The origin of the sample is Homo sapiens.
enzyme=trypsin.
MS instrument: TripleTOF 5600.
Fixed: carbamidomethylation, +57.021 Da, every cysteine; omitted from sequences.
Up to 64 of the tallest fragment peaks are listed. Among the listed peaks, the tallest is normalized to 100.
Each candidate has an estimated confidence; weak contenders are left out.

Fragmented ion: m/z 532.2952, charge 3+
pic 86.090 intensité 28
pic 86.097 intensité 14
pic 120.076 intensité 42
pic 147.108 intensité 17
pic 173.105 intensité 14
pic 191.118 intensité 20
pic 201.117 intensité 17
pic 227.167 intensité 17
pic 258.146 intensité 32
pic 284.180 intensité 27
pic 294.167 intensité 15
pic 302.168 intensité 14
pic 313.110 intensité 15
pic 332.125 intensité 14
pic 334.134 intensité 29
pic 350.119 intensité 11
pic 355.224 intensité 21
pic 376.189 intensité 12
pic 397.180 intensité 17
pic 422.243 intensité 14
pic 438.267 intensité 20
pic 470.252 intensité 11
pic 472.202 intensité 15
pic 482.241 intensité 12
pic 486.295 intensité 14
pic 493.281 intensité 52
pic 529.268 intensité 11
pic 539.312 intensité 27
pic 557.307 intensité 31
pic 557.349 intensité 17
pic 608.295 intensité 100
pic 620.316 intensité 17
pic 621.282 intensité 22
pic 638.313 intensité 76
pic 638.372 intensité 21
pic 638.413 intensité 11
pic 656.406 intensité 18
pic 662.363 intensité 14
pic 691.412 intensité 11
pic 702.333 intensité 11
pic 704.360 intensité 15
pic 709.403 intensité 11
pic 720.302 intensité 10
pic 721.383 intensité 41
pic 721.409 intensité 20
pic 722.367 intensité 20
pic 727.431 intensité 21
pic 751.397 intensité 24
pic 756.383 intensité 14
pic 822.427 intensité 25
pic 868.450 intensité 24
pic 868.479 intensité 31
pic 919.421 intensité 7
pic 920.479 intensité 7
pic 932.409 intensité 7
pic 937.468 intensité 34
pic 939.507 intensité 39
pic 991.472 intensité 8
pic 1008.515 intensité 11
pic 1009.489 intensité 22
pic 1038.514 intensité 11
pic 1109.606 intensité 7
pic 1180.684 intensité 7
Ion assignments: Imm-L/I 86.097, y2-NH3 258.146, b3 302.168, internal FLD 376.189, y3 422.243, y8++ 470.252, b5 486.295, y4 493.281, b6-H2O 539.312, y5 608.295, y12-H2O++ 638.372, b7 656.406, y6-NH3 704.360, y6 721.383, b8 727.431, y7 868.450, y8 939.507, y10 1109.606
Best match: TTVLAAVAFLDAFQK
Probability: 99%
Modifications: none; Molecular formula: C75H119N17O21; Calculated mass: 1593.8766 Da; Matched intensity: 36%; Source protein: Protein MTSS 2 (MTSS2, Q765P7); Residues: 45-59; Taxon: Homo sapiens; Order not shown by the fragments: T1-V3, L4-A5, A6-V7, F13-K15